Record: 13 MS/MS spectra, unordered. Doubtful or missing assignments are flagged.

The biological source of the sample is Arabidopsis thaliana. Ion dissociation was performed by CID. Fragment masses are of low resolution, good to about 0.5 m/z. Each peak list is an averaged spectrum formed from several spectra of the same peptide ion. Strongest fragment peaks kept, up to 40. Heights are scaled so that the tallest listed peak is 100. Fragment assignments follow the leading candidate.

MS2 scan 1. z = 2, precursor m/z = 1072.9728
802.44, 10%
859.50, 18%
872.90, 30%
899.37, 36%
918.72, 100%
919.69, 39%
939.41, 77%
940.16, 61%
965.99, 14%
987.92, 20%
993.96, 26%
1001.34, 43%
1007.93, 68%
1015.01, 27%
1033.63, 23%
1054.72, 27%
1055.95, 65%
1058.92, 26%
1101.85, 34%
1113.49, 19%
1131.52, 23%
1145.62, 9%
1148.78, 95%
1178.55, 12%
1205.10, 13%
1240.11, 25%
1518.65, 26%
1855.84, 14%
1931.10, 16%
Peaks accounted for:
918.72 y7
1148.78 y9
919.69 y7 iso1
899.37 b9-H3PO4
1518.65 y13-H3PO4
1033.63 y8
Shortlist:
1. (me2)-AEGNES(ph)GEDDDFLRVVEK(me2) | fairly high
Residues the ladder does not order: A1-D9, F12-K18

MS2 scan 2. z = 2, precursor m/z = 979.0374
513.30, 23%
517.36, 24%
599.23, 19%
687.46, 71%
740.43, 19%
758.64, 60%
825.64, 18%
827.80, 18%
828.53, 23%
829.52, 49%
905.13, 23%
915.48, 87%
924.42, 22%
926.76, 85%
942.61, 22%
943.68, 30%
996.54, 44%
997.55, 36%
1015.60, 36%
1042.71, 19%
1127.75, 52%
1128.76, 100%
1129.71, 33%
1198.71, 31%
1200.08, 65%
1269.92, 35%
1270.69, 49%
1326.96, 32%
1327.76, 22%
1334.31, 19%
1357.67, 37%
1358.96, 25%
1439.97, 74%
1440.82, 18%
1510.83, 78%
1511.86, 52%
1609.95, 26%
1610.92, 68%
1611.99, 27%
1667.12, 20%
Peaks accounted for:
1128.76 y13
687.46 y8 or b6
1610.92 b17
1200.08 y14
758.64 y9 or b7
1270.69 y15 or b13
829.52 y10 or b8
1357.67 y16
1015.60 b10
1129.71 y13 iso1
1611.99 b17 iso1
517.36 y6
942.61 y11
1667.12 y19
740.43 b7-H2O or y9-H2O
Shortlist:
1. (me2)-M(ox)N(deam)PLVSAASVIAAGLAVGLAS | high
Protein's organism: Arabidopsis thaliana; Residues the ladder does not order: M1-N2, P3-V5, S6-A7, S9-V10, I11-L15, A16-V17, G18-S21

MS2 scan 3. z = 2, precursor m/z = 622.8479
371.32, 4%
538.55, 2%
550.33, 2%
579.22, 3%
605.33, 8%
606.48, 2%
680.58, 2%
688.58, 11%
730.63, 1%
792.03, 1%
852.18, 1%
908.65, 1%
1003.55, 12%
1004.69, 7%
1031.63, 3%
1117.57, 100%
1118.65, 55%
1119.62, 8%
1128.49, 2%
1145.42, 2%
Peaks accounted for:
1117.57 y9
1118.65 y9 iso1
1003.55 y8
688.58 y6
1004.69 y8 iso1
550.33 y9-H2O²⁺
Shortlist:
1. (me2)-VNEWVAEITK(me2) | fairly high
Residues the ladder does not order: E3-W4, V5-K10

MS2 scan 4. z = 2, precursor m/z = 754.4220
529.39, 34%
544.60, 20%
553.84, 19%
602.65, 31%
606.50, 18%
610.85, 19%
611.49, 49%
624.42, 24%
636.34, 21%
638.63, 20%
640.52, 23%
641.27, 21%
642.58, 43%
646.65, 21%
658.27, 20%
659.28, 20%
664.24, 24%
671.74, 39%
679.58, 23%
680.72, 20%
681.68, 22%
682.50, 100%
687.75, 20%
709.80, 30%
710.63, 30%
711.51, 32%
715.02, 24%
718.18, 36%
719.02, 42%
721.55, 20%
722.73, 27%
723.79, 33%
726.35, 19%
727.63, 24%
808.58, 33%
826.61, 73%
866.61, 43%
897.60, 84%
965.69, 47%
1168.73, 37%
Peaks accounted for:
682.50 y7
897.60 b10
826.61 b9
611.49 y6
965.69 y10
642.58 b7
866.61 y9
1168.73 b13
727.63 a8
624.42 b7-H2O
Shortlist:
1. LATSAVVLAASLATGY | fairly high
Protein's organism: Arabidopsis thaliana; Residues the ladder does not order: L1-V6, L8-A9, S11-A13, T14-Y16

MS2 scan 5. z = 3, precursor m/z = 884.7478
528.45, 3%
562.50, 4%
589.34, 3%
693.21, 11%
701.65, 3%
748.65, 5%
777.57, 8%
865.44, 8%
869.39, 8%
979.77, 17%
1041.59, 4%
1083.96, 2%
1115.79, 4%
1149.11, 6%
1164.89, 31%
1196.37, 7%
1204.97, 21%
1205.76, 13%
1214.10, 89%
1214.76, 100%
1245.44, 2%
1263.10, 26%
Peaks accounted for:
1164.89 y21-H3PO4²⁺
1263.10 y22²⁺
1204.97 y21-H2O²⁺ or y21-NH3²⁺
979.77 y17²⁺
693.21 y12²⁺
777.57 b14-H3PO4²⁺
1196.37 b21²⁺
1149.11 y20²⁺
748.65 y13-H2O²⁺
1041.59 b10-H3PO4
528.45 b5
Shortlist:
1. (me2)-VVEGDS(ph)AEEDENK(me2)LPVEDIVSSR | medium
2. (me2)-VVEGDSAEEDENK(me2)LPVEDIVSS(ph)R | very low
3. (me2)-VVEGDSAEEDENK(me2)LPVEDIVS(ph)SR | very low
The fragments leave the site open.
Protein's organism: Arabidopsis thaliana

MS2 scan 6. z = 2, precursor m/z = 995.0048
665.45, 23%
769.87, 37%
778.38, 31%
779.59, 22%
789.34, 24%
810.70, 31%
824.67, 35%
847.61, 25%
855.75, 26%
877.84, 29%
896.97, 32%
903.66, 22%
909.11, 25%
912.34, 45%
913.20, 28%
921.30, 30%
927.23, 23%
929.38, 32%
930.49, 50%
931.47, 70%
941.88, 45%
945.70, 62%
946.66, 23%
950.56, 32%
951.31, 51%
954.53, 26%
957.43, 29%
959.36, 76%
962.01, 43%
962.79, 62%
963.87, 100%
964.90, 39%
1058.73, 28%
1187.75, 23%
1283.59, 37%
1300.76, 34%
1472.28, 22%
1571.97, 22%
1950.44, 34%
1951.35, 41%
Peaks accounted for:
931.47 y9
945.70 b10
1300.76 b13
1058.73 b11
946.66 b10 iso1
1187.75 b12
Shortlist:
1. LASASSVEEALEIAQAALQ(deam)S | medium
2. LASASSVEEALEIAQ(deam)AALQS | very low
The fragments leave the site open.
Protein's organism: Arabidopsis thaliana

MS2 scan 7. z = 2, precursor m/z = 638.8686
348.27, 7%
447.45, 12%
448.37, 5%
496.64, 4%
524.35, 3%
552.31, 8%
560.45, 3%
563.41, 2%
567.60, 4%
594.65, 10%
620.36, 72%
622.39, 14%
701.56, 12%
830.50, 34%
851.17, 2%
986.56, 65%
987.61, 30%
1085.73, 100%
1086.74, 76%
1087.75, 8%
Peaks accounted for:
1085.73 y9
1086.74 y9 iso1
986.56 y8
830.50 y6
987.61 y8 iso1
701.56 y5
447.45 b4
348.27 b3
Shortlist:
1. (me2)-YVGVELWQVK(me2) | high
Protein's organism: Arabidopsis thaliana; Residues the ladder does not order: L6-K10

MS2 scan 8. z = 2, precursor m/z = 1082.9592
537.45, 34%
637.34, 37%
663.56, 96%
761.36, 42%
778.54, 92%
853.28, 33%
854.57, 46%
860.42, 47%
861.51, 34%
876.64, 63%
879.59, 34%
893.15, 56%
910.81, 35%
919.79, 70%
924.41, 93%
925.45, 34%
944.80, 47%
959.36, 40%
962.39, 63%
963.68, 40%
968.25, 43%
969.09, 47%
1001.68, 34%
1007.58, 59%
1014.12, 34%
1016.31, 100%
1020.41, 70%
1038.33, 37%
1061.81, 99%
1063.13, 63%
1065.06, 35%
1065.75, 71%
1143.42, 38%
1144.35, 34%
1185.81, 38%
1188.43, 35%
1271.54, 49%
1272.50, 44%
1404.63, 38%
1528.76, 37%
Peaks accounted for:
924.41 b8
778.54 y8-H3PO4
761.36 y7
1143.42 y11-H3PO4
1404.63 b12
1528.76 y14
637.34 b5
1188.43 b10
879.59 y9-H3PO4
537.45 y5
925.45 b8 iso1
1144.35 y11-H3PO4 iso1
853.28 b7
Shortlist:
1. (me2)-SNPFYSEAYTTN(deam)GS(ph)GTGFK(me2) | medium
2. (me2)-SNPFYSEAYTTN(deam)GSGT(ph)GFK(me2) | very low
The fragments leave the site open.
Protein's organism: Arabidopsis thaliana

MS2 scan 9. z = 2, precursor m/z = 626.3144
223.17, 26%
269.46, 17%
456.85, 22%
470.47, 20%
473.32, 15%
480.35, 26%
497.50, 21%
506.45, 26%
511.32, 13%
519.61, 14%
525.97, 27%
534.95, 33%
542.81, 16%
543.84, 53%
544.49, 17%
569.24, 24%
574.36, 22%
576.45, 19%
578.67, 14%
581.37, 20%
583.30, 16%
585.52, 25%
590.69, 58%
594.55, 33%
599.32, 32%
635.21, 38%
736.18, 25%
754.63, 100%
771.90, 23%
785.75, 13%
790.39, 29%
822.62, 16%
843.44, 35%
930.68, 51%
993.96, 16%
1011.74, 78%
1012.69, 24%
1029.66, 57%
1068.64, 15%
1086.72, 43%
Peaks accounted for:
1029.66 b10
543.84 b11²⁺
930.68 b9
1086.72 b11
843.44 b8
223.17 y2
480.35 y5
470.47 y9²⁺
1068.64 b11-H2O
Shortlist:
1. SPQTETKASVGF | high
Protein's organism: Arabidopsis thaliana; Residues the ladder does not order: S1-Q3, T4-K7

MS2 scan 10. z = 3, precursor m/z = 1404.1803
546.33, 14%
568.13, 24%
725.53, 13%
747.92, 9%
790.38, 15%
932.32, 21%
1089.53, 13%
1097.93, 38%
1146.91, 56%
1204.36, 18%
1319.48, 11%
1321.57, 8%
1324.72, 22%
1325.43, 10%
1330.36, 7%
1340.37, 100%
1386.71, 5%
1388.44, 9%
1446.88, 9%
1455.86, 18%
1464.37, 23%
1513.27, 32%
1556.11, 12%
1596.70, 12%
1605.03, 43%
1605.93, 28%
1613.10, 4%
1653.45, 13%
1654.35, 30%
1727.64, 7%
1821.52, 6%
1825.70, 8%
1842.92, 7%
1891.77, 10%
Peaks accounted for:
1146.91 y18²⁺
1605.03 y26-H3PO4²⁺ or y13-H3PO4
1097.93 y18-H3PO4²⁺
568.13 y9²⁺
932.32 y22³⁺ or y15-H3PO4²⁺
1204.36 b11-H3PO4 or y19²⁺
790.38 b7
546.33 b5
1653.45 y26²⁺
1089.53 b10-H3PO4
1319.48 b22²⁺ or b12-H3PO4
Shortlist:
1. (me2)-GMDVDEDDS(ph)DDDEEEDSEDEEEEET(ph)PK(ac)K(ac)PEPINK | low
2. (me2)-GMDVDEDDSDDDEEEDS(ph)EDEEEEET(ph)PK(ac)K(ac)PEPINK | very low
3. (me2)-GMDVDEDDS(ph)DDDEEEDS(ph)EDEEEEETPK(ac)K(ac)PEPINK | very low
The fragments leave the site open.
Protein's organism: Arabidopsis thaliana

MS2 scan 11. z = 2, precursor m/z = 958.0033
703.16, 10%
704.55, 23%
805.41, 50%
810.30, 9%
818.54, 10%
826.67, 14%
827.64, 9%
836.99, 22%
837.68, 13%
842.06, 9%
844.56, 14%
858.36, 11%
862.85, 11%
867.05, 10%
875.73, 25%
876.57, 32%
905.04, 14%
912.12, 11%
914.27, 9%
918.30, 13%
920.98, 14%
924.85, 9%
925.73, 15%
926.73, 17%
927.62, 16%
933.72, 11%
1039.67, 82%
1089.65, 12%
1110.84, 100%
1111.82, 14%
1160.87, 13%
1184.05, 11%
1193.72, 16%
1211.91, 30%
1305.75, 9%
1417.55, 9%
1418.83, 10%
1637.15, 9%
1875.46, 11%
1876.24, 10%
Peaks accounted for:
1110.84 b12
1039.67 b11
805.41 y8
876.57 y9
1211.91 b13
704.55 y7
1193.72 b13-H2O
826.67 b8
1111.82 b12 iso1
1160.87 y13
1089.65 y12
1637.15 b18
827.64 b8 iso1
Shortlist:
1. LPVVQFAAGGVATPADAALM(ox) | fairly high
Residues the ladder does not order: L1-A7, G9-V11, P14-A18, L19-M20

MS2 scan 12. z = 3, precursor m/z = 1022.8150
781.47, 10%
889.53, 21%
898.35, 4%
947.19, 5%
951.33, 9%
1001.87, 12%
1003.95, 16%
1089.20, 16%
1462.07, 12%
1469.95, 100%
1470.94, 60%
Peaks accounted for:
1469.95 y26²⁺
889.53 y8
1089.20 b19²⁺
Shortlist:
1. (me2)-VPVPPHLVDVS(ph)DDEDVQ(deam)NLQESLGEAR | very low
2. (me2)-VPVPPHLVDVS(ph)DDEDVQN(deam)LQESLGEAR | very low
3. (me2)-VPVPPHLVDVSDDEDVQ(deam)NLQES(ph)LGEAR | very low
4. (me2)-VPVPPHLVDVS(ph)DDEDVQNLQ(deam)ESLGEAR | very low
The fragments leave the site open.

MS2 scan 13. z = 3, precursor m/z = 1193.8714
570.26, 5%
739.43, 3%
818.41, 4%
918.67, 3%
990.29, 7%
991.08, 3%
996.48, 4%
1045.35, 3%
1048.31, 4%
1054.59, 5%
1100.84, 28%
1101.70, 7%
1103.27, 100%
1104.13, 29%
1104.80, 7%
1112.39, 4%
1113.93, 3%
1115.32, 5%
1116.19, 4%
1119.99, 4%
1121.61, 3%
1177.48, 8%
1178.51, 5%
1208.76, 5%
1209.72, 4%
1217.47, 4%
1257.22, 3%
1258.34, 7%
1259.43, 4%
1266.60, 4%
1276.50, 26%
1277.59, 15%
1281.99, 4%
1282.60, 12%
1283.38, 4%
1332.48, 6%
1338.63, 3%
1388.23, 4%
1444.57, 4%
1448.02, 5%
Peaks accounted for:
1276.50 b12
1277.59 b12 iso1
1282.60 y22-H3PO4²⁺
1177.48 b11
1178.51 b11 iso1
1048.31 b10
818.41 b8
1217.47 y21-H3PO4²⁺
1266.60 y21²⁺
Shortlist:
1. (me2)-TGGNTETETEEVPEAS(ph)EEEIEAPVQ(deam)EEK(me2)PQK(me2) | low
2. (me2)-TGGNTETETEEVPEAS(ph)EEEIEAPVQEEK(me2)PQ(deam)K(me2) | very low
The fragments leave the site open.
Protein's organism: Arabidopsis thaliana